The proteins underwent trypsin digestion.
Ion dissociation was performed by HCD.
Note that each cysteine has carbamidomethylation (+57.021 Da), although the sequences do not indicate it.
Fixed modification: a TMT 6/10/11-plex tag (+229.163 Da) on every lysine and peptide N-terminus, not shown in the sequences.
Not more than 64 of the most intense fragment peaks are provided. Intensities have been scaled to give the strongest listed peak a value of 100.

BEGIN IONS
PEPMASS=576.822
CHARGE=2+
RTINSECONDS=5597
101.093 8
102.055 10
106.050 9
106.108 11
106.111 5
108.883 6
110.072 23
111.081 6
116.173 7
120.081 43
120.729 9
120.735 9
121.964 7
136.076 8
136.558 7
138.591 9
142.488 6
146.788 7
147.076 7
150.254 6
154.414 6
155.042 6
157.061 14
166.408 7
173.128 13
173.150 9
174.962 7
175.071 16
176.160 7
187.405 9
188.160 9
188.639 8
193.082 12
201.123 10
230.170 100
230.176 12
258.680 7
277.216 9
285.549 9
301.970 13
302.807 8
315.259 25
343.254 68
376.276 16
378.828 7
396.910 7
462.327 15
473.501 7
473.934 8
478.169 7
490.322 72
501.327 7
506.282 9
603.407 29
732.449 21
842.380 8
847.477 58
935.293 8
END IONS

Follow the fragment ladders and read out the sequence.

The precursor at m/z 576.822 with charge 2+ has a neutral mass of 1151.629 Da.

b series from the N-terminal end, starting value H+ (1.007):
b1 343.254: +342.247 = L/I with the terminal +229.16
b2 490.322: +147.068 = F
b3 603.407: +113.085 = L/I
b4 732.449: +129.042 = E
b5 847.477: +115.028 = D
Gap between the last b ion and the whole peptide (MH+, less water): 287.15 = maybe M + R; order not shown

Reading, N- to C-terminus: LFLED(287.15 Da) (unresolved stretches are given as masses). Mass does not tell L from I, so L stands for either.

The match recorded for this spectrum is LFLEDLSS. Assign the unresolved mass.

- LSS: calculated 287.148, observed 287.15
The whole peptide comes to 1151.628 Da, against 1151.629 measured.

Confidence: high, 99%
Fragment matches: 102.055 is imm(E), 106.050 is y1, 120.081 is imm(F), 173.128 is int(LS-CO), 175.071 is y2-H2O, 193.082 is y2, 201.123 is int(LS), 230.170 is intact tag, 315.259 is a1, 343.254 is b1, 462.327 is a2, 490.322 is b2, 603.407 is b3, 732.449 is b4, 847.477 is b5